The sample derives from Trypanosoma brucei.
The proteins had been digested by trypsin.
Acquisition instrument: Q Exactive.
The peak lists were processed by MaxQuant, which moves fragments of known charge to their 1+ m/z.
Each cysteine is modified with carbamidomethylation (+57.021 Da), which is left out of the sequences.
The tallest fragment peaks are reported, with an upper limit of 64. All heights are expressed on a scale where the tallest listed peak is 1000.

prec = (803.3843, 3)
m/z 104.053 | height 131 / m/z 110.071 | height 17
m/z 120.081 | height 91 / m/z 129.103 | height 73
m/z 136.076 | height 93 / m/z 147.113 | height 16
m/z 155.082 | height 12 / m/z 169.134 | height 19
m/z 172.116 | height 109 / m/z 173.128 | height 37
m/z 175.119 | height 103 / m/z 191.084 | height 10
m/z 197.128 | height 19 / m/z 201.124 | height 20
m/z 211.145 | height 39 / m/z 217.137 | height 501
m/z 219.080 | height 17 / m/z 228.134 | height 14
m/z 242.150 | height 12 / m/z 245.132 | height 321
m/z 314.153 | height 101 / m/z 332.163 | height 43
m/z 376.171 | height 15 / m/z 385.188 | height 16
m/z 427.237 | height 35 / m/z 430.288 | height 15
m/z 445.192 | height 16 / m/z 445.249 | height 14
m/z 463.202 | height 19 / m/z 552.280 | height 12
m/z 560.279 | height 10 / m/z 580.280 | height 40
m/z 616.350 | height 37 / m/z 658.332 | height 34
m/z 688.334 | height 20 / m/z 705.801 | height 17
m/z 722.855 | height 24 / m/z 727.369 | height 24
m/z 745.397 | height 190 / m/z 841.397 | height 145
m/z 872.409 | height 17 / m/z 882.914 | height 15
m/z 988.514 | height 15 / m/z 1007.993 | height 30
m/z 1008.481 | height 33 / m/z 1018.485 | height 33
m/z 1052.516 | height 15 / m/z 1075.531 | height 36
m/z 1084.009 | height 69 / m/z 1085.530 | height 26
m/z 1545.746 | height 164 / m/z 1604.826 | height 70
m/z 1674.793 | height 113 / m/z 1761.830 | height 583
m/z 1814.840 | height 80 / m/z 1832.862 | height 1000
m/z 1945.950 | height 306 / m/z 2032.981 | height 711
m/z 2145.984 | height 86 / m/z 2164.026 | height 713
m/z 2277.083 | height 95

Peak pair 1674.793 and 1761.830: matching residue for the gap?
The match is serine (S): gap 87.037, residue mass 87.032.

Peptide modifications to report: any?
No, nothing to report.

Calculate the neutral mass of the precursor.
Result 2407.131 Da; calc: (m/z − 1.00728) × 3.

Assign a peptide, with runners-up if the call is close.
MLMSLASETENVELDEGEVRR
Estimated confidence: 99%

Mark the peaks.
immonium M (104.053), internal SL-CO (173.128), y(1) (175.119), internal MS-CO (191.084), internal SL (201.124), a(2) (217.137), internal MS (219.080), b(2) (245.132), internal LMS-H2O (314.153), internal LMS (332.163), b(3) (376.171), y(3) (430.288), b(4)-H2O (445.192), internal LMSL (445.249), b(4) (463.202), y(5) (616.350), y(11) 2+ (658.332), y(12) 2+ (722.855), y(6) (745.397), y(15)-H2O 2+ (872.409), y(18)-H2O 2+ (1007.993), y(18)-NH3 2+ (1008.481), y(9)-NH3 (1085.530), y(13) (1545.746), y(14) (1674.793), y(15) (1761.830), y(16)-H2O (1814.840), y(16) (1832.862), y(17) (1945.950), y(18) (2032.981), y(19)-H2O (2145.984), y(19) (2164.026), y(20) (2277.083)

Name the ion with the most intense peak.
m/z 1832.862 is identified as y(16), representing the last 16 residues (ASETENVELDEGEVRR), charge 1+.